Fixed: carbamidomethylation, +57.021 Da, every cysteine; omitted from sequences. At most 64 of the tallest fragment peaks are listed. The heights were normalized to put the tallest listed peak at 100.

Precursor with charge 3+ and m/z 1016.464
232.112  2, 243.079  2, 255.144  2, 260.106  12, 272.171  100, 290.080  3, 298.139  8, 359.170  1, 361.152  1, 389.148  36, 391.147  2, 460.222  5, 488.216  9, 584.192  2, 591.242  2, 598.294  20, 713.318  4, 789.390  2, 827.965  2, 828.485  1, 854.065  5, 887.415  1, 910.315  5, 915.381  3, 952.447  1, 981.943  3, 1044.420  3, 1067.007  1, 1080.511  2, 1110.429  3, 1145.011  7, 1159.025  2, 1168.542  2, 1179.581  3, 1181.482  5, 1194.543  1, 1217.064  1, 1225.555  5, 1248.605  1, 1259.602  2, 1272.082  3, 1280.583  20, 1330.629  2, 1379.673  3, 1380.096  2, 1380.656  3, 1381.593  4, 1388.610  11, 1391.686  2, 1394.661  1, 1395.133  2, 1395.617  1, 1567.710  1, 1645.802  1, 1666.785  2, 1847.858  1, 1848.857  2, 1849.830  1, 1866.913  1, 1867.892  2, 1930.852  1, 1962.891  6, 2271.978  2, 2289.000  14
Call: VCEVPFNSTNKYQVSIHESDDPNDPR
Confidence in the match: 90%
Modified residues: only the fixed ones; Chemical formula: C129H195N37O47S; Calculated monoisotopic mass: 3046.3727 Da; Cleavages seen: 11 of 25; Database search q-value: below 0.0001; Precursor neutral mass: 3046.370 Da; Order not fixed by the main ion series: V1-C2, P5-Q13, S15-I16, S19-D20, P22-D24, P25-R26
Peak identities: 232.11 a2; 255.14 y2-NH3; 260.11 b2; 272.17 y2; 290.08 int CE; 359.17 int PFN; 361.15 a3; 389.15 b3; 460.22 a4; 488.22 b4; 591.24 y10++; 598.29 y5; 713.32 y6; 915.38 y8; 1044.42 y9; 1067.01 b18++; 1159.03 b20-H2O++; 1181.48 y10; 1225.56 b21++; 1272.08 y22-NH3++; 1280.58 y22++; 1380.10 b24-NH3++; 1381.59 y12; 1388.61 b24++; 1567.71 b13; 1666.79 b14; 1866.91 b16

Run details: The sample was taken from Nasonia vitripennis. Enzyme used for proteolysis: trypsin. Note that the instrument was Q Exactive HF.